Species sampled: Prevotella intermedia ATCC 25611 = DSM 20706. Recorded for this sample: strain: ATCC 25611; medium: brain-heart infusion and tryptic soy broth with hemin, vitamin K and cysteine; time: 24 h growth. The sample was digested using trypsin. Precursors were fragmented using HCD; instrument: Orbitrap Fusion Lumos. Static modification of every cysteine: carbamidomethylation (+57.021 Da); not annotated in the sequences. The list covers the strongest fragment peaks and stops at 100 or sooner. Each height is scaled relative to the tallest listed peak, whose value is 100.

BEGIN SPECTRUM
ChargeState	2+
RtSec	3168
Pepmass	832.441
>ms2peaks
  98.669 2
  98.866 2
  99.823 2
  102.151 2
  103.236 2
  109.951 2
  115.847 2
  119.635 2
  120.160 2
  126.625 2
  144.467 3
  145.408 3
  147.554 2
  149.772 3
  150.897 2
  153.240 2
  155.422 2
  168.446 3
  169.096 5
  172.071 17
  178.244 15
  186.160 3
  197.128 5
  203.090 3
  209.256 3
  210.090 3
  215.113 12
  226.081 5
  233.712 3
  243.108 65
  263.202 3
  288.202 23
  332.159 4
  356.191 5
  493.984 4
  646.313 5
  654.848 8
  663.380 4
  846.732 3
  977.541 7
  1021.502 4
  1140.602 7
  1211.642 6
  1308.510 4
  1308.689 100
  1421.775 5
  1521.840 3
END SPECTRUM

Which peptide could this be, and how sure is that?
NGAIPAYSNLIFDLR (prob. 0.99)

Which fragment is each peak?
int. PA 169.096 | b2 172.071 | a3 215.113 | b3-NH3 226.081 | b3 243.108 | y2 288.202 | int. PAY 332.159 | b4 356.191 | int. PAYSNL 646.313 | y11++ 654.848 | y5 663.380 | y8 977.541 | y9 1140.602 | y10 1211.642 | y11 1308.689 | y12 1421.775